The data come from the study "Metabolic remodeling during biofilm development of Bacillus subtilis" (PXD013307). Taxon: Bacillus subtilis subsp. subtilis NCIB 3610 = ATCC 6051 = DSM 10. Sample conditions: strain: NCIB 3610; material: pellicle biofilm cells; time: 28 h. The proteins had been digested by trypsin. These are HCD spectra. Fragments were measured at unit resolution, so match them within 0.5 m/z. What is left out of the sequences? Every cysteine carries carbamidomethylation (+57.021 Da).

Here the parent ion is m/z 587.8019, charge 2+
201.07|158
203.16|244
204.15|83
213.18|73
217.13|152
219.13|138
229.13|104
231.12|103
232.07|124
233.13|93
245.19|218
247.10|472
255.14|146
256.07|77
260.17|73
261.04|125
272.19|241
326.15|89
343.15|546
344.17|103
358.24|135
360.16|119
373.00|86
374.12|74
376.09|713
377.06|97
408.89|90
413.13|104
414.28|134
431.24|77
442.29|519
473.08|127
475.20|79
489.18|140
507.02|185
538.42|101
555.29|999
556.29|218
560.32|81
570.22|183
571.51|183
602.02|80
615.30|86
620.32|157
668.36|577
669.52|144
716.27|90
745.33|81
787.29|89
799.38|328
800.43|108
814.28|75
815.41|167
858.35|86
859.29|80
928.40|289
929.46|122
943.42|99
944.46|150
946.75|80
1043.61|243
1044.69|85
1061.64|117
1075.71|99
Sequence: MDEMILVAPR, very high, 99%
Mods: none
Calculated mass: 1173.5886 Da
Protein match: Protein YmaB (ymaB, P50619)
Position in protein: 4-13
Species: Bacillus subtilis
Order not fixed by the main ion series: P9-R10
Fragment matches:
201.07|158 <n/a>
203.16|244 <n/a>
204.15|83 <n/a>
213.18|73 <n/a>
217.13|152 <n/a>
219.13|138 <a2>
229.13|104 <b2-H2O>
231.12|103 <n/a>
232.07|124 <n/a>
233.13|93 <n/a>
245.19|218 <n/a>
247.10|472 <b2>
255.14|146 <y2-NH3>
256.07|77 <n/a>
260.17|73 <n/a>
261.04|125 <n/a>
272.19|241 <y2>
326.15|89 <y3-NH3>
343.15|546 <y3>
344.17|103 <n/a>
358.24|135 <n/a>
360.16|119 <n/a>
373.00|86 <n/a>
374.12|74 <n/a>
376.09|713 <b3>
377.06|97 <b3 M+1>
408.89|90 <n/a>
413.13|104 <n/a>
414.28|134 <n/a>
431.24|77 <n/a>
442.29|519 <y4>
473.08|127 <n/a>
475.20|79 <n/a>
489.18|140 <b4-H2O>
507.02|185 <b4>
538.42|101 <n/a>
555.29|999 <y5>
556.29|218 <y5 M+1>
560.32|81 <n/a>
570.22|183 <n/a>
571.51|183 <n/a>
602.02|80 <n/a>
615.30|86 <n/a>
620.32|157 <b5>
668.36|577 <y6>
669.52|144 <y6 M+1>
716.27|90 <n/a>
745.33|81 <n/a>
787.29|89 <n/a>
799.38|328 <y7>
800.43|108 <y7 M+1>
814.28|75 <b7-H2O>
815.41|167 <n/a>
858.35|86 <n/a>
859.29|80 <n/a>
928.40|289 <y8>
929.46|122 <y8 M+1>
943.42|99 <n/a>
944.46|150 <n/a>
946.75|80 <n/a>
1043.61|243 <y9>
1044.69|85 <y9 M+1>
1061.64|117 <n/a>
1075.71|99 <n/a>